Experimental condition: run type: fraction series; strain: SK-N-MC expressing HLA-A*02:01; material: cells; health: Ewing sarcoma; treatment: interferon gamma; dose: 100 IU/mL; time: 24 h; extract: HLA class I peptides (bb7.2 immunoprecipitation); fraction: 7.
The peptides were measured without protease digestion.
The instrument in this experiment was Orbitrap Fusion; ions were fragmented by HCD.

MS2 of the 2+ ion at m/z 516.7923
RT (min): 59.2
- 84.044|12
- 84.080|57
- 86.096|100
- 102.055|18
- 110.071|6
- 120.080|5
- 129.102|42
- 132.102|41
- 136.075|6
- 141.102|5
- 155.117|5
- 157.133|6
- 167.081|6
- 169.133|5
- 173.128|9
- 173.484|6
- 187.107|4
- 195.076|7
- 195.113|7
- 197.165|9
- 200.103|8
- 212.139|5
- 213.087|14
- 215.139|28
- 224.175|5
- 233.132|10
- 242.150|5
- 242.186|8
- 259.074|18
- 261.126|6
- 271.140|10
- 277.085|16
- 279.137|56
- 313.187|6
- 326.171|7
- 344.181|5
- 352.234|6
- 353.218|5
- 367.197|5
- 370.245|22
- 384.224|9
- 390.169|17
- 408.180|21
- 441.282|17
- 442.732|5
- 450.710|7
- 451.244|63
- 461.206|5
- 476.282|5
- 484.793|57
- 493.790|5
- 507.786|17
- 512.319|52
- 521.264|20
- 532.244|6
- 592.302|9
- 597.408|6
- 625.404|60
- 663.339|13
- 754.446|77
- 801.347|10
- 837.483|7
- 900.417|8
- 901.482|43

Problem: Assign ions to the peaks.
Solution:
86.10 imm L/I
754.45 b7
451.24 b8²⁺
625.40 b6
484.79 parent-CH4SO²⁺
84.08 imm K-NH3
279.14 y2
512.32 b5
901.48 b8
132.10 y1
215.14 y2-CH4SO
370.25 b3
408.18 y3
521.26 y4
259.07 int. EM[+15.9949]-H2O
102.06 imm E
441.28 b4
390.17 y3-H2O
507.79 parent-H2O²⁺
277.09 int. EM[+15.9949]
663.34 y6
84.04 imm E-H2O
271.14 int. QAA
384.22 int. LQAA
592.30 y5
242.19 b2
200.10 int. QA
837.48 b8-CH4SO
313.19 int. LQA
597.41 a6
352.23 b3-H2O
261.13 y2-H2O
442.73 b8-NH3²⁺
224.18 b2-H2O
353.22 b3-NH3
212.14 b4-H2O²⁺
461.21 int. ALEM[+15.9949]
242.15 int. LQ
344.18 y3-CH4SO

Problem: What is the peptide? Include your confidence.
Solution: KLQAALEM[+15.9949]L, near certain

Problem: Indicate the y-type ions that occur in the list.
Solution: y1, y2, y3, y4, y5 and y6.

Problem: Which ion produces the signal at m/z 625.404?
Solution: m/z 625.404 is b6: the first 6 residues (KLQAAL), charge 1+.